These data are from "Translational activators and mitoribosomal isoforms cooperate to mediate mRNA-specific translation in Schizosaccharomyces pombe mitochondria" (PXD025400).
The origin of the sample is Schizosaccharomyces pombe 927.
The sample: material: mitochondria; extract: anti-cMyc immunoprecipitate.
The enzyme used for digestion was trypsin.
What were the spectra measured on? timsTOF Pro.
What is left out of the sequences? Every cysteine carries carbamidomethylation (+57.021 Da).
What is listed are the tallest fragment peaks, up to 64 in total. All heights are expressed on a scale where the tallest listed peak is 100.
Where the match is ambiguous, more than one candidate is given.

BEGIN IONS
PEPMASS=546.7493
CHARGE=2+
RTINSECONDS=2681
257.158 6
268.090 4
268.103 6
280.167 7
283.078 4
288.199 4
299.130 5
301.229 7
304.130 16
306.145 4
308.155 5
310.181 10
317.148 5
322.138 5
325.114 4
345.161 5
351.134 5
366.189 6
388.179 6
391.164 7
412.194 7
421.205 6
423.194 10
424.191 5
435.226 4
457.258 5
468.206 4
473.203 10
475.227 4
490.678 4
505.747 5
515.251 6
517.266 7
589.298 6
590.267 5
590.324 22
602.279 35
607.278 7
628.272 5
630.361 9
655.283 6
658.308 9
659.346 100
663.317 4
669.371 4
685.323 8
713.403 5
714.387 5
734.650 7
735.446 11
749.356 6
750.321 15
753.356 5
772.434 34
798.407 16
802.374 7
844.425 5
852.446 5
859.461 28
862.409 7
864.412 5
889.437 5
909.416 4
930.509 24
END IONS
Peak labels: y2 (310.181), y4 (602.279), y6 (862.409), y3-H2O (421.205), y5-CH4SO (685.323), y6-CH4SO (798.407), y6-NH3++ (423.194), b4-H2O (473.203)
Candidate: ETLM[Oxidation]YEYK, probable, 90%
Modified residues: oxidation on M4 | Monoisotopic mass: 1091.4845 Da | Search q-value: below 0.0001 | Protein: Vacuolar transporter chaperone complex subunit 4 (vtc4, P78810) | Residues: 9-16 | Neutral mass: 1091.484 Da | Residues the ladder does not order: E1-T2, L3-M4, Y5-E6, Y7-K8